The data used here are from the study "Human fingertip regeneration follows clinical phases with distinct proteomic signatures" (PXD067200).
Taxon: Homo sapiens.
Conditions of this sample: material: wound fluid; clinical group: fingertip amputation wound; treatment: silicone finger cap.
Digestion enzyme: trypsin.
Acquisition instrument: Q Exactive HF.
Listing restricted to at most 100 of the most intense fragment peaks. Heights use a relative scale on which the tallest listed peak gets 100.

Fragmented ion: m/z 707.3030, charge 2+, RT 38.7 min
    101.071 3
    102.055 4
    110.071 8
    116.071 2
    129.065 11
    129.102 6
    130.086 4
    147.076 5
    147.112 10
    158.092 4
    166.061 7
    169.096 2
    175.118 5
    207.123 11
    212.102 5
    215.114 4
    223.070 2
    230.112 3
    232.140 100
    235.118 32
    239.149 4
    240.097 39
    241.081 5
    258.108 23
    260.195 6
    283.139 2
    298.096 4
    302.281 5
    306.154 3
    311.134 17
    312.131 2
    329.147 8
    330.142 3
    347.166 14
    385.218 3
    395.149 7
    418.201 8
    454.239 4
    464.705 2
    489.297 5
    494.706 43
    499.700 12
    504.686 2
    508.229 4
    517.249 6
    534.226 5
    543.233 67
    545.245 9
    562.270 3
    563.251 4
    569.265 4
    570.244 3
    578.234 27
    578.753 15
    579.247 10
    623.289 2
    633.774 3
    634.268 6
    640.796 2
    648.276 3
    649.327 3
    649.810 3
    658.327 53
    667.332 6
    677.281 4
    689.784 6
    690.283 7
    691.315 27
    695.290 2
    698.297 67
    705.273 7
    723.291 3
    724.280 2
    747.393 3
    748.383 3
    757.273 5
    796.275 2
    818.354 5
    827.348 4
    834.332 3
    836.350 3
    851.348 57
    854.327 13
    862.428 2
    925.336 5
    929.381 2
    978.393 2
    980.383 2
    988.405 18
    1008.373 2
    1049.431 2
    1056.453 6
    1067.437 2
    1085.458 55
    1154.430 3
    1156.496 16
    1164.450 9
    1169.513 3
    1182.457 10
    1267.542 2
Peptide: EQAPHC(+57.02)IC(+57.02)AN(+0.98)GR, firm, 99%
Mods: carbamidomethylation on C6, carbamidomethylation on C8 and deamidation on N10; Precursor mass error: -0.8 ppm; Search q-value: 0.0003; Protein: Alpha-2-macroglobulin (A2M, P01023); Organism: Homo sapiens
Fragment assignments:
175.12 y1
232.14 y2
347.17 y3
418.20 y4
578.23 y5
691.32 y6
851.35 y7
988.41 y8
494.71 y8^2
1085.46 y9
543.23 y9^2
1156.50 y10
578.75 y10^2
258.11 b2
329.15 b3
563.25 b5
723.29 b6
1067.44 b9
534.23 b9^2
1182.46 b10
158.09 y1-17
215.11 y2-17
330.14 y3-17
634.27 y11-17^2
240.10 b2-18
241.08 b2-17
311.13 b3-18
545.25 b5-18
705.27 b6-18
818.35 b7-18
978.39 b8-18
1049.43 b9-18
1164.45 b10-18
102.06 a1
230.11 a2
695.29 a6
698.30 parent-18^2
169.10 int(AP)
207.12 int(PH-28)
235.12 int(PH)
298.10 int(HC(+57.02))
306.15 int(APH)
395.15 int(PHC(+57.02))
508.23 int(PHC(+57.02)I)
101.07 Imm-Q
110.07 Imm-H